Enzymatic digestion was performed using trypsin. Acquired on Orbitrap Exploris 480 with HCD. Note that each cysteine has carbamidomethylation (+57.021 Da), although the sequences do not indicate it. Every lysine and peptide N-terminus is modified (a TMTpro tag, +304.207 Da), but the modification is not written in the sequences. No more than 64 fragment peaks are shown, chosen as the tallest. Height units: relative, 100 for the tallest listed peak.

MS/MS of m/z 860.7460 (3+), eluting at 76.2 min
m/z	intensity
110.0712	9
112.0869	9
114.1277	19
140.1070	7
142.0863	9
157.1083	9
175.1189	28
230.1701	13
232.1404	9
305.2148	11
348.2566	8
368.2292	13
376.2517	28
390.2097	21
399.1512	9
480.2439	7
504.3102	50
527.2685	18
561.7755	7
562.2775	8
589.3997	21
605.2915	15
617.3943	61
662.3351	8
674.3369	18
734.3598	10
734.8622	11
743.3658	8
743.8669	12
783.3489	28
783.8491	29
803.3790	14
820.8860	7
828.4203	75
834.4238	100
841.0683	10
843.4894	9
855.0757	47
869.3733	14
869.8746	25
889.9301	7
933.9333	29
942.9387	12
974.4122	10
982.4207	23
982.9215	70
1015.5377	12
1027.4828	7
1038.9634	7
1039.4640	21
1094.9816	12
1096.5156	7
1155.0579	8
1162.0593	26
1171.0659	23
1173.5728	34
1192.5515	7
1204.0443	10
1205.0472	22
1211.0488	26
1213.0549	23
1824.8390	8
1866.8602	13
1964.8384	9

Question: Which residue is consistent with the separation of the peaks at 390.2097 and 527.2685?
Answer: That is a gap of 137.0588, so it matches histidine (H) (residue mass 137.0589).

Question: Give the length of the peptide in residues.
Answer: It contains 19 residues.

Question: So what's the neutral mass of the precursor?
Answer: 2579.216 Da, which is the difference m/z − 1.00728 multiplied by 3.

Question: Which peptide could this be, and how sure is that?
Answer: AQIPEGDY(+79.97)LSYREFHSAGR, very strong

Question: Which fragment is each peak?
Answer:
- b3, 617.39
- b2, 504.31
- p-NH3(3+), 855.08
- y12(2+) iso1, 783.85
- b1, 376.25
- y1, 175.12
- y12(2+), 783.35
- y14(2+) iso1, 869.87
- y16(2+), 982.42
- y4, 390.21
- a3, 589.40
- y6, 674.34
- y5, 527.27
- y10(2+), 605.29
- y14(2+), 869.37
- y7, 803.38
- b7, 1015.54
- cleaved tag, 305.21
- y1-H2O, 157.11
- b5, 843.49
- Imm-H, 110.07
- Imm-R-NH3, 112.09
- internal PEGD, 399.15
- y2, 232.14
- a1, 348.26
- y9(2+) iso1, 562.28
- y9(2+), 561.78
- y8(2+), 480.24
- y10-NH3, 1192.55
- b14(2+), 1027.48
- y17(2+), 1038.96